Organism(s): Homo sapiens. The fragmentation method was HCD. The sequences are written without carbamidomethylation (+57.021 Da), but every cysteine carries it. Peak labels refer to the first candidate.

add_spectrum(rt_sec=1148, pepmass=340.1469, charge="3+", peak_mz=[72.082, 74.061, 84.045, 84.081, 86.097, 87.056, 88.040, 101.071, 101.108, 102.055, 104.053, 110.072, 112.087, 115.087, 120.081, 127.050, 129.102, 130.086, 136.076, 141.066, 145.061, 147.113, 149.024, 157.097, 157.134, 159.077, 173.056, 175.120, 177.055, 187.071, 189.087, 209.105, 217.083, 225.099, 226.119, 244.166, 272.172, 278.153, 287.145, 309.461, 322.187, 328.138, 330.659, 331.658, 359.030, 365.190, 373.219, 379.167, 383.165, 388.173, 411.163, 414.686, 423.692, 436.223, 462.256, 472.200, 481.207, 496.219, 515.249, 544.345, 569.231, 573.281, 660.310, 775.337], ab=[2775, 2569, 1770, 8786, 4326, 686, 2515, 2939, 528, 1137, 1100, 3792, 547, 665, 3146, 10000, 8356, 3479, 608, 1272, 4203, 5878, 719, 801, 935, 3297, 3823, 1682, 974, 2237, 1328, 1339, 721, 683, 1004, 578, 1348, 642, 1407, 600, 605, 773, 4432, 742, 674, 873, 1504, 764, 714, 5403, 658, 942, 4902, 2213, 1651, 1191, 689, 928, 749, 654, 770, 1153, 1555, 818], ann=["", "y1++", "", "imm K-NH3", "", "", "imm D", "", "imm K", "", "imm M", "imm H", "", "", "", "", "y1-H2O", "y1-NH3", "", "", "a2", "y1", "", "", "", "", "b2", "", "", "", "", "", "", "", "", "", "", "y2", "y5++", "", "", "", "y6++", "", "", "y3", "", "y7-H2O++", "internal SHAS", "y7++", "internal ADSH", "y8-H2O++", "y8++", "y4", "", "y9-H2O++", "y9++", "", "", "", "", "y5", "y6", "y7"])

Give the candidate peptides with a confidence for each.
1) GDADSHASMK: 0.99

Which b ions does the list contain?
b2.

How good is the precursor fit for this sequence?
The theoretical value, m/z 340.1468, yields a relative error of +0.3 ppm.

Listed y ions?
y1, y2, y3, y4, y5, y6, y7, y8 and y9.

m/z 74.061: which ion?
m/z 74.061 corresponds to y1++, i.e. the last residue (K), charge 2+.